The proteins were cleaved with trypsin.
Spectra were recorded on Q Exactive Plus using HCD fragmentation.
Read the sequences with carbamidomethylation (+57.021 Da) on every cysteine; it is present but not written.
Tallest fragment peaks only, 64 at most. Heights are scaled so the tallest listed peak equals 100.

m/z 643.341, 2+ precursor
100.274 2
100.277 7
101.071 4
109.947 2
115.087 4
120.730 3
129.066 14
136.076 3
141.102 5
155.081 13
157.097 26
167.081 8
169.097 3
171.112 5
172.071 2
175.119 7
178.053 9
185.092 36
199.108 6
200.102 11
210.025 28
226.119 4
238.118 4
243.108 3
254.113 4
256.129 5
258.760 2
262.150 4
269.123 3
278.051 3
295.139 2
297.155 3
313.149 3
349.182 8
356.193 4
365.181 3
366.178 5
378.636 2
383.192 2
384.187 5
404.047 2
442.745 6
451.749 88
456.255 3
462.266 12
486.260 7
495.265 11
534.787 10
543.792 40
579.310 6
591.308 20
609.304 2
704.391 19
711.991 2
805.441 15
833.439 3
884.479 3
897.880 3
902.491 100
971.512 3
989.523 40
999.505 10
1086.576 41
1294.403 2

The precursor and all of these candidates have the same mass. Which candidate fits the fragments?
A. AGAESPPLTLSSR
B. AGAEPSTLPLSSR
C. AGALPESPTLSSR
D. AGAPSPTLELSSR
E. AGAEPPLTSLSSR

D
Ion types: b and y; matched: 9 for A, 9 for B, 9 for C, 18 for D and 9 for E.

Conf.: 99%
Assigned peaks:
y8+: 902.491
y8++: 451.749
y10+: 1086.576
y9+: 989.523
y10++: 543.792
internal PS: 185.092
internal PS-CO: 157.097
y5+: 591.308
y6+: 704.391
y7+: 805.441
b2+: 129.066
y4+: 462.266
b3+: 200.102
y9++: 495.265
y10-H2O++: 534.787
y3+: 349.182
internal PS-H2O: 167.081
y9-H2O++: 486.260
y1+: 175.119
internal PT: 199.108
y8-H2O++: 442.745
y11++: 579.310
b5+: 384.187
b5-H2O+: 366.178
internal AP-CO: 141.102
internal PT-CO: 171.112
internal APS: 256.129
internal APS-H2O: 238.118
a5+: 356.193
internal GAP: 226.119
y2+: 262.150
a2+: 101.071
internal GAPS: 313.149
internal AP: 169.097
y8-H2O+: 884.479
y9-H2O+: 971.512
b4+: 297.155
internal PSPT: 383.192